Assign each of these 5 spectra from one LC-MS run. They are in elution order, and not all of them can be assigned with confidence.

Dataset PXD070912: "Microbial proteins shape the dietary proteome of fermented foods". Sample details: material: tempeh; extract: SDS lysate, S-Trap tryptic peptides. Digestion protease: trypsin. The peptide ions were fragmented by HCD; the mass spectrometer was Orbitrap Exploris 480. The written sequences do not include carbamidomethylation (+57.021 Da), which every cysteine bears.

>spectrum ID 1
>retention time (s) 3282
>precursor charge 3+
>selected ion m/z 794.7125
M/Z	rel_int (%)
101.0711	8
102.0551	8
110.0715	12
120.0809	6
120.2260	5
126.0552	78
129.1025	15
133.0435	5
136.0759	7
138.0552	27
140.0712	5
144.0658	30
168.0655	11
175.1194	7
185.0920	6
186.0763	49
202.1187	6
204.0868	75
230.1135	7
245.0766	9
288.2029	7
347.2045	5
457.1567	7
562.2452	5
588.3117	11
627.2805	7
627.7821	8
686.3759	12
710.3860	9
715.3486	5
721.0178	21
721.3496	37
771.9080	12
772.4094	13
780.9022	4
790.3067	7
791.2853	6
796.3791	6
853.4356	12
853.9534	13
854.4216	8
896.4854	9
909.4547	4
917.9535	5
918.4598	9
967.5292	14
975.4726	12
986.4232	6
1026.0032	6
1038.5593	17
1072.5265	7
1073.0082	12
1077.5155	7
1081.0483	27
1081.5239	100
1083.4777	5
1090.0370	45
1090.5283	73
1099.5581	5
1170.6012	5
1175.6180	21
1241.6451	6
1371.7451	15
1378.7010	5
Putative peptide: QTDEYGNPVHAASVTYVATR with O-linked sugar of composition HexNAc1 (+203.079 Da); the site is not settled (confidence 90%)
Measured neutral mass: 2381.116 Da
Fragment assignments:
101.0711 a1
102.0551 imm. E
110.0715 imm. H
136.0759 imm. Y
138.0552 HexNAc fragment
144.0658 HexNAc fragment
168.0655 HexNAc-2H2O
175.1194 y1
186.0763 HexNAc-H2O
202.1187 a2
204.0868 HexNAc
230.1135 b2
245.0766 internal DE
347.2045 y3
457.1567 b4-NH3
562.2452 b10-H2O^2
588.3117 y11^2
686.3759 y13^2
710.3860 y6
771.9080 y15^2
772.4094 y15^2 isotope
790.3067 b7-H2O
791.2853 b7-NH3
853.4356 y16^2
896.4854 y8
909.4547 y17-NH3^2
917.9535 y17^2
918.4598 y17^2 isotope
967.5292 y9
975.4726 y18^2
986.4232 b9-H2O
1026.0032 y19^2
1038.5593 y10
1090.0370 Y0^2
1175.6180 y11
1371.7451 y13

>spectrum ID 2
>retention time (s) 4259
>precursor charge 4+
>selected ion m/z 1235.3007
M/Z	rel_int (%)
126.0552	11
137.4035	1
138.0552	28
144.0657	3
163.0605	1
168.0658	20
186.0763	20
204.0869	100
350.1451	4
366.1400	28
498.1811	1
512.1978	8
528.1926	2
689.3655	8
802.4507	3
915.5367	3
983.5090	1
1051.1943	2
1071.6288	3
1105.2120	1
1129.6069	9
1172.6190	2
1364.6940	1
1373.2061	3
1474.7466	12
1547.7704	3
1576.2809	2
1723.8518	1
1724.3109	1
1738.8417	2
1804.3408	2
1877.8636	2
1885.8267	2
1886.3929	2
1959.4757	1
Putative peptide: unassigned
Measured neutral mass: 4937.174 Da

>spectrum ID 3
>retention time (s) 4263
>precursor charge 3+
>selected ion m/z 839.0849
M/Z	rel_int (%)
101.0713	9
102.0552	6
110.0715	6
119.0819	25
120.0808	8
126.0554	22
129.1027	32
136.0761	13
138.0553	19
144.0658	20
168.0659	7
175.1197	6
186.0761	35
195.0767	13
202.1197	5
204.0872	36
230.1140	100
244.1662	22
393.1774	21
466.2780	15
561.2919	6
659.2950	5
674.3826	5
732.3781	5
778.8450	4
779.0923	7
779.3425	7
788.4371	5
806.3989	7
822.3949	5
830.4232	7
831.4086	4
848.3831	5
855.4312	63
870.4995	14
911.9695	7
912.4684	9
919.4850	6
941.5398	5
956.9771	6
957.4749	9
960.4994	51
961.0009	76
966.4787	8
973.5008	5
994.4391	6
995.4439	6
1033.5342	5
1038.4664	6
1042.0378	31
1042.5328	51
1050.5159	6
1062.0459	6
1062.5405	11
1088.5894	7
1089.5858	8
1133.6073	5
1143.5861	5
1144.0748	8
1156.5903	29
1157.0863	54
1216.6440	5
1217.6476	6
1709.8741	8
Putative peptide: TQYPLPGSHDQFAPVLSTEPK plus O-linked sugar of composition HexNAc1 (+203.079 Da), site not determined (confidence 90%)
Measured neutral mass: 2514.233 Da
Fragment assignments:
101.0713 imm. Q
102.0552 imm. E
110.0715 imm. H
120.0808 imm. F
129.1027 y1-H2O
136.0761 imm. Y
138.0553 HexNAc fragment
144.0658 HexNAc fragment
168.0659 HexNAc-2H2O
186.0761 HexNAc-H2O
202.1197 a2
204.0872 HexNAc
230.1140 b2
244.1662 y2
393.1774 b3
561.2919 y5
674.3826 y6
855.4312 y16^2
870.4995 y8
911.9695 y17^2
912.4684 y17^2 isotope
941.5398 y9
960.4994 y18^2
961.0009 y18^2 isotope
1033.5342 y19-NH3^2
1042.0378 y19^2
1042.5328 y19^2 isotope
1088.5894 y10
1089.5858 y10 isotope
1156.5903 Y0^2
1157.0863 Y0^2 isotope
1216.6440 y11
1217.6476 y11 isotope
1709.8741 y16

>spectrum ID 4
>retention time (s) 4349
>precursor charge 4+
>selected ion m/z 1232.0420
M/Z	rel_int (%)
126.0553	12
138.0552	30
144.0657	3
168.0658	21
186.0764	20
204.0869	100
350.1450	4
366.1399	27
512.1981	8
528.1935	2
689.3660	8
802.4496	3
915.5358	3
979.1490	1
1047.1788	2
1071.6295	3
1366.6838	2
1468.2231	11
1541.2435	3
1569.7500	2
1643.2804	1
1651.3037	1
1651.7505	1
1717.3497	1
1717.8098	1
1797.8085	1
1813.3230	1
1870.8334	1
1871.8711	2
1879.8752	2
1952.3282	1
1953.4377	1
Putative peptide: unidentified
Measured neutral mass: 4924.139 Da

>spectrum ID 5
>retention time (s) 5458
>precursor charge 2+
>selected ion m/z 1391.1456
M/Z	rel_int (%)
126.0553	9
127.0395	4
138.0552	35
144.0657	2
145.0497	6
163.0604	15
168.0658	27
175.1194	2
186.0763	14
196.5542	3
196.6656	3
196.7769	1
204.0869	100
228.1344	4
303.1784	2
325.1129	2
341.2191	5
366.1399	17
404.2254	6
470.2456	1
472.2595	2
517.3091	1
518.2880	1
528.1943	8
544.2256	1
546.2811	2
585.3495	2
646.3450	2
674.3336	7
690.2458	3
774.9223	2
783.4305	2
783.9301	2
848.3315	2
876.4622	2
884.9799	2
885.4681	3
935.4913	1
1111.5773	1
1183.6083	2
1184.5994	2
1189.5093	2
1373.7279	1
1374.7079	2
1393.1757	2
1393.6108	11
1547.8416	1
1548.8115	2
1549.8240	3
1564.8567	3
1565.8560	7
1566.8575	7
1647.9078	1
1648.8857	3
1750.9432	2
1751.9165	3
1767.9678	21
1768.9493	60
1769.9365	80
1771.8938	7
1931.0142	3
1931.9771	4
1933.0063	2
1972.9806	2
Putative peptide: no peptide assigned
Measured neutral mass: 2780.277 Da